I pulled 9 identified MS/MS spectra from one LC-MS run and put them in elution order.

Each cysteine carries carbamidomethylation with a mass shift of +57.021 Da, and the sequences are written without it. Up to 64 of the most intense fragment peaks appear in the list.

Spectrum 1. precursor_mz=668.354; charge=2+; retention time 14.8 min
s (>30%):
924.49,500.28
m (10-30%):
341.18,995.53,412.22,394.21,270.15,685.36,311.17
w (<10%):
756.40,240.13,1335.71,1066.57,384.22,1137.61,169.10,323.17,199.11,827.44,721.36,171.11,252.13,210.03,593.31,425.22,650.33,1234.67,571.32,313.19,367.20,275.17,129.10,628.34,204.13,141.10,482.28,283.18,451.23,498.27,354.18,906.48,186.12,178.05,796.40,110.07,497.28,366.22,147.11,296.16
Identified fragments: 147.11 [y1 +K], 204.13 [y2 +G], 275.17 [y3 +A], 500.28 [y6 +PGA], 571.32 [y7 +A], 628.34 [y8 +G], 685.36 [y9 +G], 756.40 [y10 +A], 827.44 [y11 +A], 924.49 [y12 +P], 995.53 [y13 +A], 498.27 [y13^2], 1066.57 [y14 +A], 1137.61 [y15 +A], 1234.67 [y16 +P], 199.11 [b2 +TP], 270.15 [b3 +A], 341.18 [b4 +A], 412.22 [b5 +A], 129.10 [y1-18], 186.12 [y2-18], 252.13 [b3-18], 323.17 [b4-18], 394.21 [b5-18], 171.11 [a2], 313.19 [a4], 384.22 [a5], 1335.71 [parent], 141.10 [internal PA-28], 169.10 [internal PA], 240.13 [internal PAA], 311.17 [internal PAAA], 354.18 [internal PAAGG], 425.22 [internal PAAGGA]
Candidates:
- TPAAAPAAGGAPGAAGK: confident, 99%

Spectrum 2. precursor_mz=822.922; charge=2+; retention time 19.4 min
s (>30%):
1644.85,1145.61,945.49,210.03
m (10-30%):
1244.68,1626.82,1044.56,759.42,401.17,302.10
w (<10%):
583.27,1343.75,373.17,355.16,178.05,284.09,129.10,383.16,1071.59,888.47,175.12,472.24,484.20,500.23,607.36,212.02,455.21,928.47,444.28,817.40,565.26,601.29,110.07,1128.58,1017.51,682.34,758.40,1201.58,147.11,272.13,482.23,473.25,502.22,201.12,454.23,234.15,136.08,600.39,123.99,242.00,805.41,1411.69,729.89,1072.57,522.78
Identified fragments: 147.11 [y1 +K], 234.15 [y2 +S], 444.28 [y4 +PL], 600.39 [y5 +R], 888.47 [y7 +QC], 945.49 [y8 +G], 473.25 [y8^2], 1044.56 [y9 +V], 522.78 [y9^2], 1145.61 [y10 +T], 1244.68 [y11 +V], 1343.75 [y12 +V], 729.89 [y13^2 +D], 758.40 [y14^2 +G], 302.10 [b3 +EGD], 401.17 [b4 +V], 500.23 [b5 +V], 601.29 [b6 +T], 1201.58 [b11], 1411.69 [b13 +PL], 129.10 [y1-18], 928.47 [y8-17], 1128.58 [y10-17], 284.09 [b3-18], 383.16 [b4-18], 482.23 [b5-18], 583.27 [b6-18], 682.34 [b7-18], 373.17 [a4], 472.24 [a5], 1644.85 [parent], 201.12 [internal VT], 272.13 [internal GDV], 502.22 [internal GQCR]
Candidates:
- EGDVVTVGQCRPLSK: confident, 99%

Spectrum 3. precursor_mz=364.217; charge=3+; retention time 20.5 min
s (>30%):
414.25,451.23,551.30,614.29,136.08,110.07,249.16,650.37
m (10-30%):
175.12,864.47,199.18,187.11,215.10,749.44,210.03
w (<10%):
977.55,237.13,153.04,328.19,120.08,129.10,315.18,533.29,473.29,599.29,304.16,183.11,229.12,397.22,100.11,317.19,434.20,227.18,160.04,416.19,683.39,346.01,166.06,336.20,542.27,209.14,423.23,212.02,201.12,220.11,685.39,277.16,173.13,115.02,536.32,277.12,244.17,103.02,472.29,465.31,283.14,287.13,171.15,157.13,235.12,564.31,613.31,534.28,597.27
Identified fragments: 175.12 [y1 +R], 317.19 [y3 +AA], 414.25 [y4 +P], 551.30 [y5 +H], 650.37 [y6 +V], 749.44 [y7 +V], 864.47 [y8 +D], 977.55 [y9 +L], 227.18 [b2 +LL], 397.22 [y4-17], 534.28 [y5-17], 199.18 [a2], 187.11 [internal DV-28], 201.12 [internal LD-28], 209.14 [internal VH-28], 215.10 [internal DV], 229.12 [internal LD], 235.12 [internal HP], 237.13 [internal VH], 328.19 [internal LDV], 336.20 [internal VVH], 451.23 [internal DVVH], 110.07 [imm(H)]
Candidates:
- LLDVVHPAAR: confident, 99%

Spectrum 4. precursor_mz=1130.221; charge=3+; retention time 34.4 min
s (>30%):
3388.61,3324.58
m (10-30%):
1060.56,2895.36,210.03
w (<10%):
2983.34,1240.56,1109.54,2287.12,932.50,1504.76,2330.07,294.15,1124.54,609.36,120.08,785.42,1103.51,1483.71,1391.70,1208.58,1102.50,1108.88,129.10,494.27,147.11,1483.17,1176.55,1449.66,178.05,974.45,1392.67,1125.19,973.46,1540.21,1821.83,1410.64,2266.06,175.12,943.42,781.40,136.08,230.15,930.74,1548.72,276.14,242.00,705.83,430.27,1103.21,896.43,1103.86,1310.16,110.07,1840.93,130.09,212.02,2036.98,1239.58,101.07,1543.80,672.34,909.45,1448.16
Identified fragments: 147.11 [y1 +K], 294.15 [y2 +M(ox)], 494.27 [y4 +SI], 973.46 [y8], 1102.50 [y9 +E], 1239.58 [y10 +H], 672.34 [b6], 785.42 [b7 +L], 932.50 [b8 +F], 1060.56 [b9 +Q], 1391.70 [b12 +PSF], 781.40 [b14^2 +LG], 2036.98 [b19], 2287.12 [b21 +IH], 1208.58 [b22^2 +E], 2895.36 [b26], 129.10 [y1-18], 130.09 [y1-17], 230.15 [y2-64], 276.14 [y2-18], 430.27 [y4-64], 1543.80 [b14-18], 1483.17 [b27-17^2], 1108.88 [parent-64^3], 1124.54 [parent-17^3], 3388.61 [parent], 101.07 [imm(Q)], 110.07 [imm(H)], 120.08 [imm(F)], 136.08 [imm(Y)], 1103.51 [y9 iso1]
Candidates:
- FRAPEALFQPSFLGMESAGIHETTYNSIM(ox)K: probable, 90%

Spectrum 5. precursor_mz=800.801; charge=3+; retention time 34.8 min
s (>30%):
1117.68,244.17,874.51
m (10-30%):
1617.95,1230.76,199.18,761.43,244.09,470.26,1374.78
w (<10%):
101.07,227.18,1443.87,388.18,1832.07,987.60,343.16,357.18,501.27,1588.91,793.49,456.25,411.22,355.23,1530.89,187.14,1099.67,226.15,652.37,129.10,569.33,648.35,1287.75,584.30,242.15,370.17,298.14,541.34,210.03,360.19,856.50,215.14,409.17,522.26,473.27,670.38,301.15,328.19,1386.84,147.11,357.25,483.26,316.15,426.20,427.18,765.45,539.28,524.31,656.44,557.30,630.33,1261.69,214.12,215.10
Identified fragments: 147.11 [y1 +K], 244.17 [y2 +P], 357.25 [y3 +I], 656.44 [y6 +SVL], 793.49 [y7 +H], 1117.68 [y10 +PNI], 1230.76 [y11 +I], 1386.84 [y13 +GV], 1443.87 [y14 +G], 1530.89 [y15 +S], 1617.95 [y16 +S], 1832.07 [y18 +TI], 227.18 [b2 +LL], 355.23 [b3 +Q], 470.26 [b4 +D], 569.33 [b5 +V], 670.38 [b6 +T], 129.10 [y1-18], 226.15 [y2-18], 1099.67 [y10-18], 652.37 [b6-18], 765.45 [b7-18], 199.18 [a2], 541.34 [a5], 187.14 [internal TI-28], 214.12 [internal GGV], 215.10 [internal DV], 215.14 [internal TI], 242.15 [internal LQ], 244.09 [internal QD], 298.14 [internal DVT-18], 301.15 [internal SGGV], 316.15 [internal DVT], 343.16 [internal QDV], 357.18 [internal LQD], 456.25 [internal LQDV], 648.35 [internal PNIHSV], 101.07 [imm(Q)]
Candidates:
- LLQDVTISSGGVIPNIHSVLIPK: confident, 99%

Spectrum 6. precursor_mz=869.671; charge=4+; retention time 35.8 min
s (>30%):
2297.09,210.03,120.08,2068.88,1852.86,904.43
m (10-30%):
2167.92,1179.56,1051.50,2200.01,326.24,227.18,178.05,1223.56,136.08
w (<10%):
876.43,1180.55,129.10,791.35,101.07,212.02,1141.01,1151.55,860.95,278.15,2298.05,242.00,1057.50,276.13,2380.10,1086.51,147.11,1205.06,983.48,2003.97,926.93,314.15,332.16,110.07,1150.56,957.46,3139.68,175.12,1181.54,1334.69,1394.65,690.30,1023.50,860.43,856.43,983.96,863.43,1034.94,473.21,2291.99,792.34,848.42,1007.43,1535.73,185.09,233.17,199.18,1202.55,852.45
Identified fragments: 147.11 [y1 +K], 278.15 [y2 +M], 856.43 [y7], 957.46 [y8 +T], 1086.51 [y9 +E], 1223.56 [y10 +H], 1535.73 [y14], 1852.86 [y17 +GME], 926.93 [y17^2], 983.48 [y18^2 +L], 2200.01 [y20 +SF], 2297.09 [y21 +P], 690.30 [b5], 791.35 [b6 +T], 904.43 [b7 +L], 1051.50 [b8 +F], 1179.56 [b9 +Q], 129.10 [y1-18], 1023.50 [a8], 185.09 [internal PS], 276.13 [internal FQ], 314.15 [internal PSF-18], 332.16 [internal PSF], 101.07 [imm(Q)], 110.07 [imm(H)], 120.08 [imm(F)], 136.08 [imm(Y)]
Candidates:
- FRCPETLFQPSFLGMEAAGIHETTYNSIMK: confident, 99%

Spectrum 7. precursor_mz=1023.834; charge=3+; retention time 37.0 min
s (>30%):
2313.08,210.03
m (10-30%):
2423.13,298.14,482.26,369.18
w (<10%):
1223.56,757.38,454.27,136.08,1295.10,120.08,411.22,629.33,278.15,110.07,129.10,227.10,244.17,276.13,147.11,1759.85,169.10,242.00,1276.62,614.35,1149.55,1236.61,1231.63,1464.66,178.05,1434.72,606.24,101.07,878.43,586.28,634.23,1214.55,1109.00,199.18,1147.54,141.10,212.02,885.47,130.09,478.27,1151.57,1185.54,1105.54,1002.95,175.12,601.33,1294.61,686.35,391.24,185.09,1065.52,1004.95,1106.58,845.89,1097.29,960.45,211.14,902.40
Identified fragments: 147.11 [y1 +K], 278.15 [y2 +M], 391.24 [y3 +I], 478.27 [y4 +S], 1223.56 [y10], 2313.08 [y21], 1294.61 [y23^2 +FQ], 169.10 [b2 +AP], 298.14 [b3 +E], 369.18 [b4 +A], 482.26 [b5 +L], 629.33 [b6 +F], 757.38 [b7 +Q], 129.10 [y1-18], 130.09 [y1-17], 2423.13 [y22-18], 1149.55 [b22-17^2], 141.10 [a2], 454.27 [a5], 601.33 [a6], 185.09 [internal PS], 227.10 [internal PE], 276.13 [internal FQ], 411.22 [internal PEAL], 686.35 [internal PEALFQ], 101.07 [imm(Q)], 110.07 [imm(H)], 120.08 [imm(F)], 136.08 [imm(Y)]
Candidates:
- APEALFQPSFLGMESAGIHETTYNSIMK: probable, 90%

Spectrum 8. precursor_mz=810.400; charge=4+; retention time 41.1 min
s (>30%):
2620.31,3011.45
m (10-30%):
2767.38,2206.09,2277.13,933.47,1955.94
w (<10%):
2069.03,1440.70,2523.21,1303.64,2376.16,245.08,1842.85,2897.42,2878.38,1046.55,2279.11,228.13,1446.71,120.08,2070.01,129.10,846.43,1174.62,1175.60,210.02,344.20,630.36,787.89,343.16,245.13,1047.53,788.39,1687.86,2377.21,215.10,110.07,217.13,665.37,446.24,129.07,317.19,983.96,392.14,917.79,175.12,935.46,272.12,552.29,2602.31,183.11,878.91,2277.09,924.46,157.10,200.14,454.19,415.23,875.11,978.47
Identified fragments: 175.12 [y1 +R], 317.19 [y3 +AA], 446.24 [y4 +E], 630.36 [y6 +AL], 846.43 [y8 +SE], 933.47 [y9 +S], 1046.55 [y10 +I], 1174.62 [y11 +Q], 1303.64 [y12 +E], 1440.70 [y13 +H], 1842.85 [y16 +SWE], 1955.94 [y17 +L], 978.47 [y17^2], 2069.03 [y18 +L], 2206.09 [y19 +H], 2277.13 [y20 +A], 2620.31 [y23 +PFV], 2767.38 [y24 +F], 3011.45 [y26 +DE], 129.07 [b2 +AG], 228.13 [b3 +V], 343.16 [b4 +D], 2602.31 [y23-18], 2878.38 [y25-18], 454.19 [b5-18], 200.14 [a3], 129.10 [internal GV-28], 157.10 [internal GV], 215.10 [internal VD], 217.13 [internal FP-28], 245.08 [internal DE], 245.13 [internal FP], 272.12 [internal GVD], 344.20 [internal PFV], 392.14 [internal DEF], 415.23 [internal PFVA], 552.29 [internal PFVAH], 665.37 [internal PFVAHL], 110.07 [imm(H)], 120.08 [imm(F)]
Candidates:
- AGVDEFPFVAHLLSWEHEQISSEALEAAR: confident, 99%

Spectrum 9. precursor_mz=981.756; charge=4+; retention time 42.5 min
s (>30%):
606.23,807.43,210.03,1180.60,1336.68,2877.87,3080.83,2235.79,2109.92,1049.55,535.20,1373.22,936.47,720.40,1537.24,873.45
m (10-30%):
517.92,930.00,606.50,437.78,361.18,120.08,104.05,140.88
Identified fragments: 361.18 [y3 +EGR], 720.40 [y6 +FLV], 807.43 [y7 +S], 936.47 [y8 +E], 1049.55 [y9 +I], 1180.60 [y10 +M], 1336.68 [y12 +GV], 873.45 [b16^2], 930.00 [b17^2 +I], 104.05 [imm(M)], 120.08 [imm(F)]
Candidates:
- KNHLNQPTVAQSIADQIAAGNDSITGVMIESFLVEGR: probable, 90%

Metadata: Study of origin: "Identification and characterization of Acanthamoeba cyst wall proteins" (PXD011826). The sample was taken from Acanthamoeba castellanii str. Neff. Sample details: strain: Neff; material: purified mature cyst walls. The protein sample was treated with trypsin for digestion.